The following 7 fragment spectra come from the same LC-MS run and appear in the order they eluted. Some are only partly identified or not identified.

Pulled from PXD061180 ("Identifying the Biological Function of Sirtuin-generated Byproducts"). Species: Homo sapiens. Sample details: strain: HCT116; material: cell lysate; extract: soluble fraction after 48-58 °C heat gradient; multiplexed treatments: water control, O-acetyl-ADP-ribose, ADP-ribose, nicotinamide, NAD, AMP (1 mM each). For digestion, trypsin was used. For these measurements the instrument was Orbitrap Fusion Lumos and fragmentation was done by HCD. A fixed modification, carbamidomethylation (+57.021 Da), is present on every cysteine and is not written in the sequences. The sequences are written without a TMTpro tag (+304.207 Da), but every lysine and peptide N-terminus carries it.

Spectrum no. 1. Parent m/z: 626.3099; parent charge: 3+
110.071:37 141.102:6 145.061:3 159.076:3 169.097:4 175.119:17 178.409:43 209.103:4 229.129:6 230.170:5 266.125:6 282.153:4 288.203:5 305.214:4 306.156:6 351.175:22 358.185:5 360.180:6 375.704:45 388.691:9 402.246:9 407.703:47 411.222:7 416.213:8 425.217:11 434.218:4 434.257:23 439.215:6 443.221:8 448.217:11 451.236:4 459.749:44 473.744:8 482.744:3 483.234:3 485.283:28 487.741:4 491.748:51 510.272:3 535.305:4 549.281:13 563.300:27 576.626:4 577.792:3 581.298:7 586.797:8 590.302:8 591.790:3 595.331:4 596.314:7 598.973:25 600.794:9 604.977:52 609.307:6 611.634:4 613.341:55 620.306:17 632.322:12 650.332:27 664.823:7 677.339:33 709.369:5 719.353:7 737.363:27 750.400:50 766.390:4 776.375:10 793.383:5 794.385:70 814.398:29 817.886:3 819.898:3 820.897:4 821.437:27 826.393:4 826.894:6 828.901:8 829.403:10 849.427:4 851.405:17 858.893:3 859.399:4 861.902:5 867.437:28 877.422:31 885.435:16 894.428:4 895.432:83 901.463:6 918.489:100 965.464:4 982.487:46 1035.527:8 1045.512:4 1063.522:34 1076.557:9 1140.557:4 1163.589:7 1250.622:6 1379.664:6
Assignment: EESSGTPAHQM(ox)NLR (firm, 99%)
Chemical formula: C70[13C]7H126N22[15N]2O28S
Theoretical neutral mass: 1875.9070 Da
Precursor error: +0.5 ppm
Explained intensity: 79%
Measured neutral mass: 1875.908 Da
Stretches of unproven order: none
Peak identities: 918.489 -> y8-CH4SO, 895.432 -> b6, 794.385 -> b5, 613.341 -> y5-CH4SO, 604.977 -> parent-CH4SO 3+, 491.748 -> y8 2+, 750.400 -> y6-CH4SO, 407.703 -> y6 2+, 982.487 -> y8, 375.704 -> y6-CH4SO 2+, 459.749 -> y8-CH4SO 2+, 110.071 -> imm. H, 1063.522 -> b8, 677.339 -> y5, 877.422 -> b6-H2O, 814.398 -> y6, 485.283 -> y4-CH4SO, 867.437 -> a6, 563.300 -> b2, 737.363 -> b4, 650.332 -> b3, 821.437 -> y7-CH4SO, 434.257 -> b1, 620.306 -> parent-H2O 3+, 175.119 -> y1, 885.435 -> y7, 549.281 -> y4, 632.322 -> b3-H2O, 776.375 -> b5-H2O, 402.246 -> y3, 600.794 -> b9 2+, 1076.557 -> y10-CH4SO, 443.221 -> y7 2+, 1035.527 -> a8, 719.353 -> b4-H2O, 411.222 -> y7-CH4SO 2+, 664.823 -> b10 2+, 1163.589 -> y11-CH4SO, 141.102 -> internal PA-CO, 1250.622 -> y12-CH4SO, 306.156 -> internal PAH, 1379.664 -> y13-CH4SO, 266.125 -> internal HQ, 288.203 -> y2, 709.369 -> a4, 209.103 -> internal AH, 434.218 -> internal PAHQ, 766.390 -> a5, 965.464 -> y8-NH3, 535.305 -> a2, 169.097 -> internal PA, 1045.512 -> b8-H2O, 1140.557 -> y10, 305.214 -> intact tag, 145.061 -> internal SG, 591.790 -> b9-H2O 2+, 483.234 -> y8-NH3 2+, 159.076 -> internal GT

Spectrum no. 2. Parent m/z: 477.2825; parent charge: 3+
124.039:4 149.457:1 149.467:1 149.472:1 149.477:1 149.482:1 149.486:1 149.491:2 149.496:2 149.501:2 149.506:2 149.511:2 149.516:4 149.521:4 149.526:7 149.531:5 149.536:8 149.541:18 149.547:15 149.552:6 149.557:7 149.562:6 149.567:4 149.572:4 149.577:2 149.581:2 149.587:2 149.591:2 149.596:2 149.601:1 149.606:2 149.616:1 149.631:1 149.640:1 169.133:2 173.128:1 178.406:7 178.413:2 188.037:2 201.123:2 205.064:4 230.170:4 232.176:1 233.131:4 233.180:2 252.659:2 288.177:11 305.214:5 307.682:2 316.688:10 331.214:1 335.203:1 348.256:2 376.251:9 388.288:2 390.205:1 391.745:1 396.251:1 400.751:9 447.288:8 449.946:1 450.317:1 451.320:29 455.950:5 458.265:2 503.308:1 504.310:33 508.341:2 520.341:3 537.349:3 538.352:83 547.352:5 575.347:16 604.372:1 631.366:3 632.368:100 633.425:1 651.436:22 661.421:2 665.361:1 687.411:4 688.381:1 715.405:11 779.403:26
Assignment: AAGAGM(ox)ISK (firm, 99%)
Chemical formula: C49[13C]14H110N12[15N]4O18S
Theoretical neutral mass: 1428.8256 Da
Precursor error: +0.1 ppm
Explained intensity: 64%
Measured neutral mass: 1428.826 Da
Stretches of unproven order: none
Peak identities: 632.368 -> b5, 538.352 -> y2, 504.310 -> b3, 451.320 -> y1, 779.403 -> b6, 651.436 -> y3, 575.347 -> b4, 715.405 -> b6-CH4SO, 376.251 -> b1, 447.288 -> b2, 305.214 -> intact tag, 455.950 -> parent-CH4SO 3+, 547.352 -> a4, 205.064 -> internal GM(ox), 520.341 -> y2-H2O, 348.256 -> a1, 201.123 -> internal IS, 604.372 -> a5, 633.425 -> y3-H2O, 173.128 -> internal IS-CO

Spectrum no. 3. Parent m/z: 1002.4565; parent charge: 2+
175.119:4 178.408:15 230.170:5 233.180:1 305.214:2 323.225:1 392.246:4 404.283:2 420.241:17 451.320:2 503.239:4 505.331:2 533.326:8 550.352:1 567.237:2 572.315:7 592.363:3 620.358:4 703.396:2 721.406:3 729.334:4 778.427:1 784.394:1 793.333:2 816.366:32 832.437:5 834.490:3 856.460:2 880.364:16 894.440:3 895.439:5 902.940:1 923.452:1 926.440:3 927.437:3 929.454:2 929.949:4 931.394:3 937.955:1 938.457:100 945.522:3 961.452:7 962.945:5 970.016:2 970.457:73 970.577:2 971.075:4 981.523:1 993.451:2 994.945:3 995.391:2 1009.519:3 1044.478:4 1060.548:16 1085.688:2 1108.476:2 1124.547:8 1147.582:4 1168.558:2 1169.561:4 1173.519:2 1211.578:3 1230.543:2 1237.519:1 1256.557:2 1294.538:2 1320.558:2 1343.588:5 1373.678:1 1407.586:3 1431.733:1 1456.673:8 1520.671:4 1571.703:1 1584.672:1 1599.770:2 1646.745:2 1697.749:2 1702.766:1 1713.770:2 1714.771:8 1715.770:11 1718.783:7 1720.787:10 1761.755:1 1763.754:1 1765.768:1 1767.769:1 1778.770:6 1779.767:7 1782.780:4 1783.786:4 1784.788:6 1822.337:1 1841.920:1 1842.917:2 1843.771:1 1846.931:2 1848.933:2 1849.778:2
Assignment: DISM(ox)EIDSPENM(ox)MR (tentative, 50%); else DISM(ox)EIDSPENMM(ox)R (tentative, 45%)
Measured neutral mass: 2002.898 Da
Peak identities under the best match: 970.457 -> parent-CH4SO 2+, 816.366 -> y7-CH4SO, 420.241 -> b1, 1060.548 -> b7-CH4SO, 880.364 -> y7, 1124.547 -> b7, 533.326 -> b2, 832.437 -> b5-CH4SO, 175.119 -> y1, 620.358 -> b3, 1520.671 -> y13-CH4SO, 729.334 -> y6-CH4SO, 1044.478 -> y9-CH4SO, 503.239 -> y4-CH4SO, 1147.582 -> b8-CH4SO, 392.246 -> a1, 1211.578 -> b8, 931.394 -> y8-CH4SO, 945.522 -> b6-CH4SO, 1407.586 -> y12-CH4SO, 1009.519 -> b6, 592.363 -> a3, 305.214 -> intact tag, 793.333 -> y6, 505.331 -> a2, 703.396 -> b4-CH4SO, 1173.519 -> y10-CH4SO, 995.391 -> y8, 567.237 -> y4, 993.451 -> parent-H2O 2+, 1108.476 -> y9, 1320.558 -> y11-CH4SO, 1584.672 -> y13, 1373.678 -> b10-CH4SO, 1237.519 -> y10, 981.523 -> a6
Likely interfering peptide: VSTEIPASEPDGPSVGR [z=2] - 572.315 -> y6, 721.406 -> b4, 784.394 -> y8, 834.490 -> b5, 1168.558 -> y12

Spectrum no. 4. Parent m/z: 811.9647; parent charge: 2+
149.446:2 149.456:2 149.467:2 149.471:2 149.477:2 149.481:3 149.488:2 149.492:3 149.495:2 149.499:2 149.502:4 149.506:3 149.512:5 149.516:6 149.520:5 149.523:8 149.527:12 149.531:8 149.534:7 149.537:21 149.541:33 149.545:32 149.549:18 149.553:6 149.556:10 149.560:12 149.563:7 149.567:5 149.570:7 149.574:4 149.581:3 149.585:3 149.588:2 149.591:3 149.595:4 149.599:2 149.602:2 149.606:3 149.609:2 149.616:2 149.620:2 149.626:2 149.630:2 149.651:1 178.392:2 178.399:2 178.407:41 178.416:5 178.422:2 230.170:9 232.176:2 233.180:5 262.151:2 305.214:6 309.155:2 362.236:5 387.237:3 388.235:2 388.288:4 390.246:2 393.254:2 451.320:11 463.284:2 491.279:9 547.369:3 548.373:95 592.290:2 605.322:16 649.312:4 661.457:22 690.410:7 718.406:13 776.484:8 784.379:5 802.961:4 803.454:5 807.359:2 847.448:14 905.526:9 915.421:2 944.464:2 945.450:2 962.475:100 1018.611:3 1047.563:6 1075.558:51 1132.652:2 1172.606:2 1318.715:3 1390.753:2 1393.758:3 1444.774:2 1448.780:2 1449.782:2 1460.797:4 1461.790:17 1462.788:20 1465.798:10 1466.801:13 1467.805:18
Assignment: GENIEDIPK (firm, 99%)
Chemical formula: C59[13C]14H121N13[15N]4O23
Theoretical neutral mass: 1621.9172 Da
Precursor error: -1.5 ppm
Explained intensity: 46%
Measured neutral mass: 1621.915 Da
Stretches of unproven order: none
Peak identities: 962.475 -> b6, 548.373 -> y2, 1075.558 -> b7, 661.457 -> y3, 605.322 -> b3, 847.448 -> b5, 718.406 -> b4, 451.320 -> y1, 905.526 -> y5, 491.279 -> b2, 776.484 -> y4, 690.410 -> a4, 1047.563 -> a7, 305.214 -> intact tag, 803.454 -> parent-NH3 2+, 362.236 -> b1, 802.961 -> parent-H2O 2+, 1018.611 -> y6, 1132.652 -> y7, 944.464 -> b6-H2O, 463.284 -> a2, 945.450 -> b6-NH3, 1172.606 -> b8

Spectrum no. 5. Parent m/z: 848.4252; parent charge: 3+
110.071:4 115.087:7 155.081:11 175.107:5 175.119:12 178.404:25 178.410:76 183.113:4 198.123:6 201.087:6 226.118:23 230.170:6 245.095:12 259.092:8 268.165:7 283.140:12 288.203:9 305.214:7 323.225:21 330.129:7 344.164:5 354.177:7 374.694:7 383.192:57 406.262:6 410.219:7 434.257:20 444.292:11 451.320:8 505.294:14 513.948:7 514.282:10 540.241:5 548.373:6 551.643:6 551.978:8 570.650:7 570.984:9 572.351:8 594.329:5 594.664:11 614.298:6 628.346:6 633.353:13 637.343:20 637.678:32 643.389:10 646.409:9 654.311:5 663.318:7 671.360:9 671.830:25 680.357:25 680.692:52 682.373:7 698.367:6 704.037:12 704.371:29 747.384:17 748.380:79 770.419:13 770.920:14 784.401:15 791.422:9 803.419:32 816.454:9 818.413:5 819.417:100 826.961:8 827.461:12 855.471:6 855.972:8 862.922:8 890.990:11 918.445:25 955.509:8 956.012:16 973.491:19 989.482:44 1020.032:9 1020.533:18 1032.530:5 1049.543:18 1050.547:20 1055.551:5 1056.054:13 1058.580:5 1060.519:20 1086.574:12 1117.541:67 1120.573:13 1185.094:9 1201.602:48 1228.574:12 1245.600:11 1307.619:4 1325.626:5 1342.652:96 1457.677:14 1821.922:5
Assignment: EAQDAPGLDPQGAADCAQGVLR (firm, 99%)
Chemical formula: C99[13C]7H172N30[15N]2O38S
Theoretical neutral mass: 2542.2407 Da
Precursor error: +5.2 ppm
Explained intensity: 54%
Measured neutral mass: 2542.254 Da
Stretches of unproven order: P6-G7, G19-V20
Peak identities: 819.417 -> b5, 1342.652 -> y13, 748.380 -> b4, 1117.541 -> y11, 383.192 -> internal PGLD, 1201.602 -> b9, 989.482 -> y9, 803.419 -> y7, 918.445 -> y8, 671.830 -> y13 2+, 226.118 -> internal PQ, 434.257 -> b1, 1060.519 -> y10, 973.491 -> b7, 1457.677 -> y14, 505.294 -> b2, 633.353 -> b3, 175.119 -> y1, 1228.574 -> y12-NH3, 283.140 -> internal PQG, 1086.574 -> b8, 155.081 -> internal PG, 444.292 -> y4, 1245.600 -> y12, 643.389 -> y6, 791.422 -> a5, 288.203 -> y2, 862.922 -> y17 2+, 572.351 -> y5, 663.318 -> y13-NH3 2+, 354.177 -> internal PQGA, 268.165 -> internal PGL, 305.214 -> intact tag, 406.262 -> a1, 198.123 -> internal PQ-CO, 614.298 -> y12-H2O 2+, 1058.580 -> a8, 540.241 -> internal PQGAAD, 1325.626 -> y13-NH3

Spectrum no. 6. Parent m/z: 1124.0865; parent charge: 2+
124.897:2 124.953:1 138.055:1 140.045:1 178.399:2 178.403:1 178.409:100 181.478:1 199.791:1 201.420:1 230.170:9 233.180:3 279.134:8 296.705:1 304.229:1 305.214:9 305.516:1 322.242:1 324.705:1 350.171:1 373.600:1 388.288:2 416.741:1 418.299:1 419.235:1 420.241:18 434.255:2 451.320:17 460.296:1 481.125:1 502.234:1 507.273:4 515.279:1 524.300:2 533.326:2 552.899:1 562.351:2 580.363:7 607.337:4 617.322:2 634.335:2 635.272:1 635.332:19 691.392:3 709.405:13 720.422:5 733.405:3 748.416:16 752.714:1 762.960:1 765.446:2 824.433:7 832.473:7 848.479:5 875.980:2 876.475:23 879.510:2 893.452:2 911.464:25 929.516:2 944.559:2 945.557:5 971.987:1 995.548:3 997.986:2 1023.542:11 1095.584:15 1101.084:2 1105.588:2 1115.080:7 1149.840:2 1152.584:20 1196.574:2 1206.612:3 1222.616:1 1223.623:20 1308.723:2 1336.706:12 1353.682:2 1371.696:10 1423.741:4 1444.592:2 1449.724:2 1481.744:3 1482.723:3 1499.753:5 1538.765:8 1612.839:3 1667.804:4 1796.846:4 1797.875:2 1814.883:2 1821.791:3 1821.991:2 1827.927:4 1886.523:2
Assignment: DSQLQFEAISDEEK (firm, 99%)
Chemical formula: C85[13C]14H157N19[15N]4O35
Theoretical neutral mass: 2246.1564 Da
Precursor error: +0.9 ppm
Explained intensity: 59%
Measured neutral mass: 2246.158 Da
Stretches of unproven order: none
Peak identities: 911.464 -> y5, 876.475 -> b5, 1223.623 -> b8, 1152.584 -> b7, 635.332 -> b3, 420.241 -> b1, 451.320 -> y1, 748.416 -> b4, 1095.584 -> y7, 709.405 -> y3, 1336.706 -> b9, 1023.542 -> b6, 1371.696 -> y9, 305.214 -> intact tag, 1538.765 -> b11, 580.363 -> y2, 1115.080 -> parent-H2O 2+, 824.433 -> y4, 1499.753 -> y10, 848.479 -> a5, 720.422 -> a4, 1667.804 -> b12, 507.273 -> b2, 1796.846 -> b13, 1827.927 -> y13, 1423.741 -> b10, 607.337 -> a3, 691.392 -> y3-H2O, 1482.723 -> y10-NH3, 995.548 -> a6, 1481.744 -> y10-H2O, 1612.839 -> y11, 1353.682 -> y9-H2O, 562.351 -> y2-H2O, 617.322 -> b3-H2O, 893.452 -> y5-H2O

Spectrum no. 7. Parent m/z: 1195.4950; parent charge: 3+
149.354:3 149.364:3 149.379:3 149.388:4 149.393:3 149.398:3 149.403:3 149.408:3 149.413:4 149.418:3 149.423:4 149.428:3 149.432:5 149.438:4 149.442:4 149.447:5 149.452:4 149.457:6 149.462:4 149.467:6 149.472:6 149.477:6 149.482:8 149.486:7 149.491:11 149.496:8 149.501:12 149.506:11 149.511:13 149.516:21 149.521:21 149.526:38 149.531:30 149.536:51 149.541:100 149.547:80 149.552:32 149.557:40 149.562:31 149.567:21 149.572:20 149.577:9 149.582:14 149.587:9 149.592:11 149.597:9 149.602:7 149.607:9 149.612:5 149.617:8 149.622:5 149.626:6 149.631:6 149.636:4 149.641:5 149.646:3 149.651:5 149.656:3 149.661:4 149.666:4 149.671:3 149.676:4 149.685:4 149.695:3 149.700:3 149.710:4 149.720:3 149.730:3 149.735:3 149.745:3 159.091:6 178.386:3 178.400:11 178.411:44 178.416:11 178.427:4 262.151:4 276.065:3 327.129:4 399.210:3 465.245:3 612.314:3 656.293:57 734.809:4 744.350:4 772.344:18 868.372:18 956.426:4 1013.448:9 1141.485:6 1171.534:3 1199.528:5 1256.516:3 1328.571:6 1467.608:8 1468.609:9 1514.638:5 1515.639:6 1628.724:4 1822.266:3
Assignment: CFCPSGWEGELCDTNPNDCLPDPCHSR (good, 90%)
Chemical formula: C141[13C]7H219N41[15N]2O51S5
Theoretical neutral mass: 3583.4644 Da
Precursor error: -0.3 ppm
Explained intensity: 17%
Measured neutral mass: 3583.463 Da
Stretches of unproven order: P4-S5, G9-E10, L11-N15, P16-N17, C19-L20, P21-D22, P23-C24, S26-R27
Peak identities: 656.293 -> y5, 772.344 -> b3, 868.372 -> y7, 1468.609 -> y12 iso1, 1013.448 -> b6, 1467.608 -> y12, 1328.571 -> b8, 1141.485 -> y9, 159.091 -> imm. W, 1515.639 -> b10 iso1, 1199.528 -> b7, 1514.638 -> b10, 262.151 -> y2, 744.350 -> a3, 956.426 -> b5, 612.314 -> b2, 1171.534 -> a7, 399.210 -> y3, 465.245 -> b1, 1256.516 -> y10